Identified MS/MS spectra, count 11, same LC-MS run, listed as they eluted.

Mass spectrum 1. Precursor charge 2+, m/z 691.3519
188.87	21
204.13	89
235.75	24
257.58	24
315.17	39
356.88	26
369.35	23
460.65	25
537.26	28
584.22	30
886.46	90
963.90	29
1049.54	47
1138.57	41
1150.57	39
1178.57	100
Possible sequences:
#1 ETIRGTVEYEGK [0.90]
Assignments: y2 = 204.13, y3-H2O = 315.17, b8 = 886.46, b9 = 1049.54, a10 = 1150.57, b10 = 1178.57

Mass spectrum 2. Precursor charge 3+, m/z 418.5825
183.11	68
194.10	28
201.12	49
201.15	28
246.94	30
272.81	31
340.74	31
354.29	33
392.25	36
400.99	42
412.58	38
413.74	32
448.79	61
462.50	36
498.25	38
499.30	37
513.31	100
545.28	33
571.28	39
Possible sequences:
#1 EVELKRPQVR [0.90]
Assignments: a2 = 201.12, y6++ = 392.25, parent-H2O+++ = 412.58, y7++ = 448.79, y4 = 499.30, y8++ = 513.31

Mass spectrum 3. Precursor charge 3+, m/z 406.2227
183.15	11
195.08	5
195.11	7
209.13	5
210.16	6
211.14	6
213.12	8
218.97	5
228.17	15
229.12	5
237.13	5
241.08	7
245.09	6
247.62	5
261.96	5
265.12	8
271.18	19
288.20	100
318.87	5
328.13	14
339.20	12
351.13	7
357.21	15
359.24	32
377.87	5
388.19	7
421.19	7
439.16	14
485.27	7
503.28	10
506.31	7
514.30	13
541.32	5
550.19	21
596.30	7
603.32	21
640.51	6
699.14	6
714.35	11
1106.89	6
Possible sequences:
#1 SKLSDATPELR [0.90]
Assignments: y3++ = 209.13, y2-NH3 = 271.18, y2 = 288.20, y4 = 514.30

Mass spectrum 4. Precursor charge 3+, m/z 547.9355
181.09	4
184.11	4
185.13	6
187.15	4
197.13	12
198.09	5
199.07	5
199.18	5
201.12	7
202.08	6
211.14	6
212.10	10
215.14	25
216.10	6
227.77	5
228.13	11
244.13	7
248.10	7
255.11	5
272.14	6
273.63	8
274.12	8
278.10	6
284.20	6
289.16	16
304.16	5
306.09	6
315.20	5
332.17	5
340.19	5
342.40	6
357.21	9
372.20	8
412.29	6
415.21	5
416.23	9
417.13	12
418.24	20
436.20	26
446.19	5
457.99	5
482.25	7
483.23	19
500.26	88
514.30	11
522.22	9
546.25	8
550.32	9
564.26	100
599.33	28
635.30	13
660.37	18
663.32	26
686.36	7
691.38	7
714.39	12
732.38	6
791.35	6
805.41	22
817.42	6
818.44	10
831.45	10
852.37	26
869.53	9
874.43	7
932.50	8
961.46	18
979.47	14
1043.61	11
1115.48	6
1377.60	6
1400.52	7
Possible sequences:
#1 GILKDYDSSVQM(+15.99)NR [0.99]
Assignments: y2-NH3 = 272.14, y4-NH3++ = 274.12, b3 = 284.20, y2 = 289.16, y5++ = 332.17, int(LKD) = 357.21, y3-CH4SO = 372.20, b4 = 412.29, y3 = 436.20, y4-CH4SO = 500.26, int(KDYD) = 522.22, y4-H2O = 546.25, y4 = 564.26, y5-CH4SO = 599.33, y5 = 663.32, y6-CH4SO = 686.36, b7 = 805.41, b8-H2O = 874.43, b9-H2O = 961.46, b9 = 979.47, y9 = 1115.48

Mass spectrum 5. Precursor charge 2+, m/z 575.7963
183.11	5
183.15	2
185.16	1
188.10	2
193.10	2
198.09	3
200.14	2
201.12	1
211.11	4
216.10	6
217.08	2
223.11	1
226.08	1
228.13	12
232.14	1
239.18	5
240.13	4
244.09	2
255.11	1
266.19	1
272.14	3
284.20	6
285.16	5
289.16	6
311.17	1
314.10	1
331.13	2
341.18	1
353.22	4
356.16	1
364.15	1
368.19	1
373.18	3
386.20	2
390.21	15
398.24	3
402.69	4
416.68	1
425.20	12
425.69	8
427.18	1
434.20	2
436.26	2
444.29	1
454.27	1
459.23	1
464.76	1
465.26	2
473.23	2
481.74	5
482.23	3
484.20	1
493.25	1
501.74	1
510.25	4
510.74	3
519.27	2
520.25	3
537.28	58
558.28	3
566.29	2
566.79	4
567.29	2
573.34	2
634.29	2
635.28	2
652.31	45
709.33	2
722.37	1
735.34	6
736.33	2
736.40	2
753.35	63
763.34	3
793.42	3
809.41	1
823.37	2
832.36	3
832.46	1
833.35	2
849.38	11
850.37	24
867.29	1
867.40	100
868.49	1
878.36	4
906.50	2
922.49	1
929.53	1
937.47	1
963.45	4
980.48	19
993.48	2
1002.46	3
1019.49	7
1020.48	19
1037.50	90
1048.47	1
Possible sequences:
#1 IGLNTDFTNR [0.99]
Assignments: int(NT-CO) = 188.10, int(NT-H2O) = 198.09, int(LN-CO) = 200.14, int(NT) = 216.10, int(TD) = 217.08, int(LN) = 228.13, b3-H2O = 266.19, y2-NH3 = 272.14, b3 = 284.20, int(GLN) = 285.16, y2 = 289.16, int(NTD) = 331.13, int(TDF) = 364.15, y3-NH3 = 373.18, int(GLNT) = 386.20, y3 = 390.21, b4 = 398.24, y7-H2O++ = 425.20, y7-NH3++ = 425.69, y7++ = 434.20, y8-H2O++ = 481.74, y8-NH3++ = 482.23, y9-H2O++ = 510.25, y9-NH3++ = 510.74, y4-H2O = 519.27, y4-NH3 = 520.25, y4 = 537.28, parent-H2O++ = 566.79, parent-NH3++ = 567.29, y5-H2O = 634.29, y5-NH3 = 635.28, y5 = 652.31, y6-H2O = 735.34, y6-NH3 = 736.33, y6 = 753.35, y7-H2O = 849.38, y7-NH3 = 850.37, y7 = 867.40, y8-NH3 = 963.45, y8 = 980.48, y9-H2O = 1019.49, y9-NH3 = 1020.48, y9 = 1037.50

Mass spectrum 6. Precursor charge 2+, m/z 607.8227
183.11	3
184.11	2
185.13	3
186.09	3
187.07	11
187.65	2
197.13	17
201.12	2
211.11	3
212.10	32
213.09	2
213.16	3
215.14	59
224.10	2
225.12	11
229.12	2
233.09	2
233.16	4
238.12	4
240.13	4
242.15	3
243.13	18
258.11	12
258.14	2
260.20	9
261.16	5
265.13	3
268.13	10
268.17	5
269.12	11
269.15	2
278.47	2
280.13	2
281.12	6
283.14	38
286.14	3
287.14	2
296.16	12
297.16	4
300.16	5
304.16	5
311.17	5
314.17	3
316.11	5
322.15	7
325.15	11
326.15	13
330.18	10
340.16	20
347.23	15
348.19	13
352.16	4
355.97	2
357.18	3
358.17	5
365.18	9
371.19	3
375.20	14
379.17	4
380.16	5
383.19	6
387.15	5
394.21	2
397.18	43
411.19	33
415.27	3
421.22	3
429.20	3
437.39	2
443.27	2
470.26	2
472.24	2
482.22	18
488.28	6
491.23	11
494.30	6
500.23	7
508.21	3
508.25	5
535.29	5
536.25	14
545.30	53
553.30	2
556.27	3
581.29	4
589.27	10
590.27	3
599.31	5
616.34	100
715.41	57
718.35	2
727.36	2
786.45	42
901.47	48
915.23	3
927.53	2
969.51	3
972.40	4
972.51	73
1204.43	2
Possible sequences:
#1 ELADAVAGIAER [0.99]
Assignments: int(LA) = 185.13, int(AD) = 187.07, a2 = 215.14, b2-H2O = 225.12, int(AVA) = 242.15, b2 = 243.13, int(ADA) = 258.11, int(DAV) = 286.14, y2-NH3 = 287.14, b3-H2O = 296.16, int(LAD) = 300.16, y2 = 304.16, b3 = 314.17, int(ADAV) = 357.18, y3-NH3 = 358.17, int(LADA) = 371.19, y3 = 375.20, b4-H2O = 411.19, b4 = 429.20, a5 = 472.24, b5-H2O = 482.22, y4 = 488.28, b5 = 500.23, y5 = 545.30, b6-H2O = 581.29, y6 = 616.34, y7 = 715.41, b8 = 727.36, y8 = 786.45, y9 = 901.47, y10 = 972.51

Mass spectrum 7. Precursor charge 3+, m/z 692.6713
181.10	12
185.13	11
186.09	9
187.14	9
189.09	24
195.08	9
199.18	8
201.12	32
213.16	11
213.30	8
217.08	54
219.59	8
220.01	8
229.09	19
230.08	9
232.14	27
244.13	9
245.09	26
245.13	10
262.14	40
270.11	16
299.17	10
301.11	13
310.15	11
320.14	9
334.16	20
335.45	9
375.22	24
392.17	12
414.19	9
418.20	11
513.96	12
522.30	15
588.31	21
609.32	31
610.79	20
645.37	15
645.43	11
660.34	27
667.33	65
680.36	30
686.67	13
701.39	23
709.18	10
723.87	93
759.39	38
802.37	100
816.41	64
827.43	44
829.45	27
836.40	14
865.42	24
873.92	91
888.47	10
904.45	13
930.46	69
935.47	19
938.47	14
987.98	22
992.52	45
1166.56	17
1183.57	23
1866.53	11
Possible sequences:
#1 TDLDNAILFRDPENEASR [0.99]
Assignments: int(AI) = 185.13, int(NA) = 186.09, a2 = 189.09, b2 = 217.08, int(DN) = 230.08, y2-NH3 = 245.13, int(NAI) = 299.17, int(DNA) = 301.11, y10++ = 610.79, y11++ = 667.33, parent-H2O+++ = 686.67, y12++ = 723.87, y13++ = 759.39, y7 = 802.37, y14++ = 816.41, y15-NH3++ = 865.42, y15++ = 873.92, y16++ = 930.46, y17++ = 987.98
Further peaks fit a co-eluting peptide: M(+15.99)PFYQIVAADGR, charge 2, m/z 692.34; its peaks: y2 = 232.14, b2 = 245.09, b3 = 392.17, y4 = 418.20, y6 = 588.31, y7 = 701.39, y8 = 829.45, y9 = 992.52

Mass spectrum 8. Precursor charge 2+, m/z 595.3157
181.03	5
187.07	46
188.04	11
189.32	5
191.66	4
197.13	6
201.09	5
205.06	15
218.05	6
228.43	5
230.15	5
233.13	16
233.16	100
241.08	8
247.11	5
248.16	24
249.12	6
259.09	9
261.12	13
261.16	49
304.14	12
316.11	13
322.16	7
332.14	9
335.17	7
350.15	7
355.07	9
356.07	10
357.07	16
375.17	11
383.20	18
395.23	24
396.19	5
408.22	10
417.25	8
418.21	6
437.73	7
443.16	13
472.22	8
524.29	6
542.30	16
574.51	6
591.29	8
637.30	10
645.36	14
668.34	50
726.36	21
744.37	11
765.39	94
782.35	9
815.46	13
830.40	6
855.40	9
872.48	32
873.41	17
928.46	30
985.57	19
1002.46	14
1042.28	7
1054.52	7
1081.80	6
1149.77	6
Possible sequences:
#1 GM(+15.99)LGGIIDLER [0.90]
Assignments: b2 = 205.06, b4 = 375.17, y3 = 417.25, y5 = 645.36, y7 = 815.46, y8 = 872.48, y9 = 985.57
Further peaks fit a co-eluting peptide: FIYPPYNFK, charge 2, m/z 594.81; its peaks: b2 = 261.16, y3 = 408.22, y5 = 668.34, y6 = 765.39, y7 = 928.46

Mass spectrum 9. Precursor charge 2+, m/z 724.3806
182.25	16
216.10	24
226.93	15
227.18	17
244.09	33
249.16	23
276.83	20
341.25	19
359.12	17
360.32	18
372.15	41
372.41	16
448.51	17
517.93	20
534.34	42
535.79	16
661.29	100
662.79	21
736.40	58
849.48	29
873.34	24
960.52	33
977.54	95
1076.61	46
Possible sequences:
#1 NEQVQISDIVFR [0.99]
Assignments: a2 = 216.10, b2 = 244.09, b3 = 372.15, y4 = 534.34, y6 = 736.40, y7 = 849.48, y8-NH3 = 960.52, y8 = 977.54, y9 = 1076.61

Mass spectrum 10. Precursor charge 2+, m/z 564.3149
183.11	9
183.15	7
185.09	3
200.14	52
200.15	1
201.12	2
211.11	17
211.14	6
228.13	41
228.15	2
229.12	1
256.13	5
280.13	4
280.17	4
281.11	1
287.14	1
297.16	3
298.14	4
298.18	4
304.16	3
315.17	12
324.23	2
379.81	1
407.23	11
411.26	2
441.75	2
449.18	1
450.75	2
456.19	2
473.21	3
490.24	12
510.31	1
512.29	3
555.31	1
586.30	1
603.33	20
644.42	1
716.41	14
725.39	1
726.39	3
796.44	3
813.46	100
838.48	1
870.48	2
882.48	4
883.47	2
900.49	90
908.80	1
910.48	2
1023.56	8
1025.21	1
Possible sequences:
#1 NLSPLLWER [0.99]
Assignments: int(LS-H2O) = 183.11, int(PL-CO) = 183.15, int(SP) = 185.09, a2 = 200.14, int(LS) = 201.12, b2-NH3 = 211.11, int(PL) = 211.14, b2 = 228.13, int(LSP-H2O) = 280.17, y2-NH3 = 287.14, b3-H2O = 297.16, b3-NH3 = 298.14, int(LSP) = 298.18, y2 = 304.16, b3 = 315.17, int(PLL) = 324.23, y6++ = 407.23, int(LSPL) = 411.26, y7-H2O++ = 441.75, y7++ = 450.75, y3-NH3 = 473.21, y3 = 490.24, int(PLLW) = 510.31, parent-H2O++ = 555.31, y4-NH3 = 586.30, y4 = 603.33, y5 = 716.41, y6-NH3 = 796.44, y6 = 813.46, y7-H2O = 882.48, y7-NH3 = 883.47, y7 = 900.49

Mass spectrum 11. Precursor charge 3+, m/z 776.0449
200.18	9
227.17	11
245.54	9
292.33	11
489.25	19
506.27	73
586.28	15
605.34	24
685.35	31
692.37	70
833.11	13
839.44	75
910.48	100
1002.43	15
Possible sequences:
#1 AVSQEAVSDDVDSIAFSVPSFR [0.90]
Assignments: y4-NH3 = 489.25, y4 = 506.27, b6 = 586.28, y5 = 605.34, b7 = 685.35, y6 = 692.37, y7 = 839.44, y8 = 910.48, b10 = 1002.43

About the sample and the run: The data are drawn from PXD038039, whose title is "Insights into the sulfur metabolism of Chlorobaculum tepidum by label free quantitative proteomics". This one is from Chlorobaculum tepidum TLS. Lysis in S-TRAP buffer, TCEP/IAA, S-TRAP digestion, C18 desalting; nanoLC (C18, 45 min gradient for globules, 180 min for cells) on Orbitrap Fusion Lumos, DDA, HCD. Digestion enzyme: trypsin. Fragmentation used: HCD.